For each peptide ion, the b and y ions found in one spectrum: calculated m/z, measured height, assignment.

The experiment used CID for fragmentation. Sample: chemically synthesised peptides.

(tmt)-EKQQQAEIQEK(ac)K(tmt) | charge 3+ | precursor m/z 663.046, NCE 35
273.694 = 4 "y2^2"
308.187 = 3 "b3^2"
338.216 = 6 "y3^2"
359.213 = 2 "b1"
372.216 = 2 "b4^2"
376.276 = 76 "y1"
402.245 = 25 "y4^2"
436.245 = 6 "b5^2"
458.787 = 26 "y5^2"
471.764 = 9 "b6^2"
487.308 = 13 "b2"
523.308 = 5 "y6^2"
536.285 = 41 "b7^2"
546.381 = 73 "y2"
558.827 = 9 "y7^2"
592.827 = 100 "b8^2"
615.366 = 12 "b3"
622.856 = 12 "y8^2"
656.857 = 3 "b9^2"
675.424 = 68 "y3"
686.885 = 4 "y9^2"
721.378 = 62 "b10^2"
743.425 = 10 "b4"
750.915 = 6 "y10^2"
803.482 = 86 "y4"
806.431 = 78 "b11^2"
814.962 = 2 "y11^2"
871.484 = 12 "b5"
916.567 = 27 "y5"
942.521 = 9 "b6"
1045.609 = 11 "y6"
1071.563 = 17 "b7"
1116.646 = 5 "y7"
1184.647 = 17 "b8"
1312.706 = 3 "b9"
1441.748 = 2 "b10"

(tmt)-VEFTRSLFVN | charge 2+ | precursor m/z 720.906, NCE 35
232.129 = 1 "y2"
329.239 = 10 "b1"
431.753 = 8 "b5^2"
458.281 = 20 "b2"
475.269 = 7 "b6^2"
531.811 = 10 "b7^2"
605.350 = 71 "b3"
654.879 = 100 "b9^2"
706.397 = 3 "b4"
735.415 = 1 "y6"
836.462 = 4 "y7"
862.498 = 2 "b5"
949.530 = 1 "b6"
983.531 = 15 "y8"
1062.615 = 5 "b7"
1112.573 = 18 "y9"
1209.683 = 11 "b8"
1308.751 = 3 "b9"

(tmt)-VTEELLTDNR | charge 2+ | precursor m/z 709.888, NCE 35
289.162 = 66 "y2"
329.239 = 12 "b1"
404.189 = 1 "y3"
430.286 = 5 "b2"
505.237 = 4 "y4"
559.329 = 14 "b3"
618.321 = 4 "y5"
688.371 = 41 "b4"
731.405 = 14 "y6"
801.456 = 28 "b5"
860.447 = 11 "y7"
914.540 = 25 "b6"
989.490 = 5 "y8"
1015.587 = 8 "b7"
1090.537 = 25 "y9"
1130.614 = 100 "b8"
1244.657 = 6 "b9"

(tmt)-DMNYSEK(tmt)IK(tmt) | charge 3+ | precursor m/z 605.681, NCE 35
345.197 = 31 "b1"
376.276 = 47 "y1"
423.812 = 52 "y3^2"
476.238 = 9 "b2"
488.334 = 11 "y4^2"
489.360 = 30 "y2"
531.850 = 18 "y5^2"
590.281 = 28 "b3"
613.381 = 12 "y6^2"
663.842 = 62 "b7^2"
670.403 = 27 "y7^2"
720.384 = 46 "b8^2"
735.923 = 100 "y8^2"
753.344 = 19 "b4"
840.376 = 8 "b5"
846.618 = 6 "y3"
969.419 = 20 "b6"
975.660 = 3 "y4"
1062.692 = 4 "y5"
1225.756 = 1 "y6"
1339.799 = 1 "y7"

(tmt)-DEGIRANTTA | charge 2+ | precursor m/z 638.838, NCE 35
191.103 = 3 "y2"
345.197 = 100 "b1"
400.727 = 49 "b5^2"
406.193 = 9 "y4"
436.245 = 10 "b6^2"
474.240 = 59 "b2"
477.230 = 2 "y5"
493.267 = 38 "b7^2"
531.261 = 34 "b3"
543.791 = 38 "b8^2"
594.315 = 95 "b9^2"
633.331 = 9 "y6"
644.345 = 38 "b4"
746.416 = 7 "y7"
800.446 = 10 "b5"
803.437 = 88 "y8"
871.484 = 4 "b6"
932.480 = 100 "y9"
985.526 = 4 "b7"
1086.574 = 3 "b8"

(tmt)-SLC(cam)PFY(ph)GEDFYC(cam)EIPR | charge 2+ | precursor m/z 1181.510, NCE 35
385.256 = 5 "y3"
430.286 = 16 "b2"
514.298 = 5 "y4"
590.317 = 45 "b3"
674.329 = 13 "y5"
687.370 = 2 "b4"
834.438 = 12 "b5"
837.392 = 19 "y6"
838.329 = 5 "y12^2"
886.855 = 7 "y13^2"
966.870 = 8 "y14^2"
984.461 = 100 "y7"
1023.412 = 9 "y15^2"
1077.468 = 20 "b6"
1099.488 = 26 "y8"
1134.489 = 11 "b7"
1228.530 = 5 "y9"
1263.532 = 11 "b8"
1285.552 = 23 "y10"
1378.559 = 57 "b9"
1525.627 = 11 "b10"
1528.581 = 8 "y11"
1675.650 = 10 "y12"
1688.691 = 11 "b11"
1772.703 = 56 "y13"
1848.721 = 2 "b12"
1932.733 = 10 "y14"
1977.764 = 9 "b13"

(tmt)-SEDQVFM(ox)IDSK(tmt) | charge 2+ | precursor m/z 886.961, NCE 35
317.202 = 4 "b1"
376.276 = 9 "y1"
446.245 = 11 "b2"
463.308 = 100 "y2"
542.799 = 2 "y7^2"
561.272 = 81 "b3"
578.335 = 15 "y3"
689.330 = 18 "b4"
691.419 = 10 "y4"
788.399 = 29 "b5"
838.454 = 7 "y5"
935.467 = 18 "b6"
985.523 = 14 "y6"
1082.503 = 7 "b7"
1084.591 = 4 "y7"
1195.587 = 17 "b8"
1212.650 = 27 "y8"
1310.614 = 45 "b9"
1327.677 = 5 "y9"
1397.646 = 3 "b10"
1456.719 = 1 "y10"

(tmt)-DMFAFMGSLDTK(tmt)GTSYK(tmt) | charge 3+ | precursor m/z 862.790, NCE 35
345.197 = 15 "b1"
376.276 = 11 "y1"
476.238 = 11 "b2"
539.339 = 7 "y2"
571.353 = 8 "y6^2"
621.877 = 100 "y7^2"
623.306 = 23 "b3"
626.371 = 11 "y3"
679.390 = 12 "y8^2"
694.343 = 24 "b4"
727.419 = 12 "y4"
735.932 = 10 "y9^2"
779.448 = 8 "y10^2"
784.440 = 29 "y5"
807.959 = 23 "y11^2"
841.412 = 33 "b5"
873.479 = 11 "y12^2"
901.965 = 17 "b12^2"
930.475 = 8 "b13^2"
947.013 = 27 "y13^2"
972.452 = 17 "b6"
980.999 = 5 "b14^2"
982.532 = 27 "y14^2"
1024.515 = 7 "b15^2"
1029.474 = 7 "b7"
1056.066 = 24 "y15^2"
1106.047 = 8 "b16^2"
1116.506 = 8 "b8"
1121.586 = 24 "y16^2"
1141.698 = 3 "y6"
1229.590 = 3 "b9"
1242.746 = 6 "y7"
1344.617 = 40 "b10"
1357.773 = 4 "y8"
1445.664 = 1 "b11"
1614.910 = 2 "y11"